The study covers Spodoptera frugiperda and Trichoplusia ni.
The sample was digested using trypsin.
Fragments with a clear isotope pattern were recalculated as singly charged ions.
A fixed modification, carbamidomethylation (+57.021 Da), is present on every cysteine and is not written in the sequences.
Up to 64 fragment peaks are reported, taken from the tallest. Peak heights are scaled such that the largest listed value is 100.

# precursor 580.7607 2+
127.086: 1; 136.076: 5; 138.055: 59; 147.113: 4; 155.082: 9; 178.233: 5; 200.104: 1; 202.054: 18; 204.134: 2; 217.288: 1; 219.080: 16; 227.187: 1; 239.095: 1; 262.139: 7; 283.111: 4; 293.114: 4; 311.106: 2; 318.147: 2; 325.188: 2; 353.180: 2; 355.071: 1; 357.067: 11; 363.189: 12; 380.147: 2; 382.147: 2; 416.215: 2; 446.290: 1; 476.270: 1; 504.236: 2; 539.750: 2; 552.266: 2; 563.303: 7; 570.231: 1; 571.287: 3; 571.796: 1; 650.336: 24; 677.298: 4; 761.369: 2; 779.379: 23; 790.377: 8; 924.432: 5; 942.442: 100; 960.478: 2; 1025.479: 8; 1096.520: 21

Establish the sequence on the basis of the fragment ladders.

The precursor at m/z 580.7607, charge 2+, has a neutral mass of 1159.507 Da.

We read the y series from the C-terminus, starting from water plus a proton (19.018):
y1 147.113: +128.095 = K
y2 262.139: +115.026 = D
y3 363.189: +101.050 = T
y4 476.270: +113.081 = L/I
y5 563.303: +87.033 = S
y6 650.336: +87.033 = S
y7 779.379: +129.043 = E
y8 942.442: +163.063 = Y
Subtracting the last y ion from MH+: 218.07 = maybe A + M(+15.99), or M + S; order not shown

b ladder, starting at 1.007 for a proton, read from the N-terminus:
b2 219.080: +218.073 = maybe A + M(+15.99), or M + S; order not shown
b3 382.147: +163.067 = Y

From these steps alone: [gap 218.073]YESSLTDK. Read L as L or I.

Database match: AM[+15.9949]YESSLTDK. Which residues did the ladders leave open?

218.073: AM[+15.9949], 218.073 by calculation
The whole peptide comes to 1159.507 Da, against 1159.507 measured.

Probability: 99%
Annotated peaks:
136.08  Y immonium
147.11  y1
155.08  b2-CH4SO
219.08  b2
262.14  y2
283.11  int(M[+15.9949]Y-CO)
293.11  int(YE)
311.11  int(M[+15.9949]Y)
318.15  b3-CH4SO
363.19  y3
380.15  int(YES)
382.15  b3
476.27  y4
563.30  y5
650.34  y6
761.37  y7-H2O
779.38  y7
924.43  y8-H2O
942.44  y8
1025.48  y9-CH4SO